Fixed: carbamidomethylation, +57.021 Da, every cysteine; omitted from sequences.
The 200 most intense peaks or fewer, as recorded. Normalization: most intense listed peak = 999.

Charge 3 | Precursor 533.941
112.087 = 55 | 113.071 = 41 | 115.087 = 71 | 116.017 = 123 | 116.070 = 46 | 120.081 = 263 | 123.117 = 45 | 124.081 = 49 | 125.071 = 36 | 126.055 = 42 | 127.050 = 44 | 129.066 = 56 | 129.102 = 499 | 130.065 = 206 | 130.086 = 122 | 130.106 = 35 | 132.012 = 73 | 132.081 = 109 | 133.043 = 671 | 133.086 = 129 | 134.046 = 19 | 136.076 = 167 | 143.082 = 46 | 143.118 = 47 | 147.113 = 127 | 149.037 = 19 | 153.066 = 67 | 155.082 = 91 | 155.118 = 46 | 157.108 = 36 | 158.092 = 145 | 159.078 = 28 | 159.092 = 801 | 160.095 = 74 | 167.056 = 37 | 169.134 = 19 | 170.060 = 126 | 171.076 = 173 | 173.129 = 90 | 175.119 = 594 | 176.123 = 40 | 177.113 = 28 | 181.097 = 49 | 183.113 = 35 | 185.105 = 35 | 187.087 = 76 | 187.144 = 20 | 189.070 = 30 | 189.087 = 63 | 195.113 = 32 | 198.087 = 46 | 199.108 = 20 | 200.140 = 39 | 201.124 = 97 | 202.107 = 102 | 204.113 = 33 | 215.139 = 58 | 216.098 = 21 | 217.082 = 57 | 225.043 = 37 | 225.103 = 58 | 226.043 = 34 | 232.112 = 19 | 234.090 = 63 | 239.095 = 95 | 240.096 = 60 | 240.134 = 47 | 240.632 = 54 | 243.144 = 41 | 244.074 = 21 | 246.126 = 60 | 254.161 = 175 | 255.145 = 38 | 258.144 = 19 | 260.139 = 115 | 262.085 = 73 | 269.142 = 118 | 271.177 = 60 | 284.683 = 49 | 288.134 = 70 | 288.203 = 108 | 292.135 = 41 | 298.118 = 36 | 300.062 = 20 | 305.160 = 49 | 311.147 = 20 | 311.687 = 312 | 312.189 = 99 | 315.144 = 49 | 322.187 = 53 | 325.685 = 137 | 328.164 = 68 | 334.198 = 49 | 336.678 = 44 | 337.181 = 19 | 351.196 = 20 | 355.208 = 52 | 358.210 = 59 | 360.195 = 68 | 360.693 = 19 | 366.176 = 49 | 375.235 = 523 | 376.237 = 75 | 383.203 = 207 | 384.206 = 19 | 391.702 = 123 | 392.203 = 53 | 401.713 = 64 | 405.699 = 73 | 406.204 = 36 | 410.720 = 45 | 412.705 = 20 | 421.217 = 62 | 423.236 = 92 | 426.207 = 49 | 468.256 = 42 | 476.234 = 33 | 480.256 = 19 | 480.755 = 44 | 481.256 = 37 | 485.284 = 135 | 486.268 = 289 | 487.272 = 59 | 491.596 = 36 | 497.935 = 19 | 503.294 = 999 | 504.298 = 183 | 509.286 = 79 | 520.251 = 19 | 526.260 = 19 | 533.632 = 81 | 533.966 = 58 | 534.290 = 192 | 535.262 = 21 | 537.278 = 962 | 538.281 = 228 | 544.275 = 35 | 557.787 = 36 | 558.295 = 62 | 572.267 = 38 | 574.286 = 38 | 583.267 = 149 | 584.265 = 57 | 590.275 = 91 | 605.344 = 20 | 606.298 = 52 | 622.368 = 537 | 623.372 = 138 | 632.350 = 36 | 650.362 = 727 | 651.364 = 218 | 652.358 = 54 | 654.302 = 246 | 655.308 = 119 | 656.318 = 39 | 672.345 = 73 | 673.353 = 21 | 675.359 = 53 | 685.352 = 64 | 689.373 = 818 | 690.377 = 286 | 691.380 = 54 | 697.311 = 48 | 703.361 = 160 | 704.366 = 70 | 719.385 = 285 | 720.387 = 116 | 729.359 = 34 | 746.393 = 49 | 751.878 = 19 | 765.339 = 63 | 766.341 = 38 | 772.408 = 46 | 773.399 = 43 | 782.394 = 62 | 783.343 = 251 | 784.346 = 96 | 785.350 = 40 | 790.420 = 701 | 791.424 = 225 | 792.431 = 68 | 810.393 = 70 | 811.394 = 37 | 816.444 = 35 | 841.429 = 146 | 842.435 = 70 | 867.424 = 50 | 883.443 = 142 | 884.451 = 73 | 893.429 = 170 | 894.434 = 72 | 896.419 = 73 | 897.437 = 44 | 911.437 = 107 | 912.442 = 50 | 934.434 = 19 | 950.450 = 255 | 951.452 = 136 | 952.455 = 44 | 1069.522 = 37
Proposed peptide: PREPGLCTWQSLR (0.99)
Mods: only the fixed ones
Bonds covered: 12 of 12
Protein match: Metalloproteinase inhibitor 1 (TIMP1, P01033)
Residues: 191-203
Taxon: Homo sapiens
Precursor neutral mass: 1598.801 Da
Order not shown by the fragments: none
Explained peaks:
112.087,imm. R-NH3
133.043,imm. C(cam)
134.046,imm. C(cam) isotope
155.082,internal PG
157.108,y1-H2O
158.092,y1-NH3
159.092,imm. W
160.095,imm. W isotope
173.129,internal SL-CO
175.119,y1
176.123,y1 isotope
183.113,internal SL-H2O
198.087,internal QS-H2O
201.124,internal SL
216.098,internal QS
234.090,internal CT-CO
240.632,b4++
243.144,y4-H2O++
244.074,internal CT-H2O
254.161,b2
260.139,b5-H2O++
262.085,internal CT
269.142,b5++
271.177,y2-NH3
288.134,internal TW
288.203,y2
315.144,internal WQ
325.685,b6++
336.678,y5-NH3++
337.181,y5-NH3++ isotope
355.208,a3
358.210,y3-NH3
366.176,b3-NH3
375.235,y3
376.237,y3 isotope
383.203,b3
384.206,b3 isotope
405.699,b7++
406.204,b7++ isotope
480.256,b4
485.284,y4-H2O
486.268,y4-NH3
487.272,y4-NH3 isotope
503.294,y4
504.298,y4 isotope
509.286,a5
520.251,b5-NH3
537.278,b5
538.281,b5 isotope
622.368,a6
623.372,a6 isotope
632.350,b6-H2O
650.362,b6
651.364,b6 isotope
672.345,y5-NH3
673.353,y5-NH3 isotope
689.373,y5
690.377,y5 isotope
691.380,y5 2nd isotope
751.878,y12++
772.408,y6-H2O
773.399,y6-NH3
782.394,a7
790.420,y6
791.424,y6 isotope
792.431,y6 2nd isotope
810.393,b7
811.394,b7 isotope
883.443,a8
884.451,a8 isotope
893.429,b8-H2O
894.434,b8-H2O isotope
911.437,b8
912.442,b8 isotope
950.450,y7
951.452,y7 isotope
952.455,y7 2nd isotope

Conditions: Species of origin: Homo sapiens. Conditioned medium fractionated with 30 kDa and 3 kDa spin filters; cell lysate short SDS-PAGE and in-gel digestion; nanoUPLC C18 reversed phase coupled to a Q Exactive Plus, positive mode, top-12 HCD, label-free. Ions fragmented via HCD.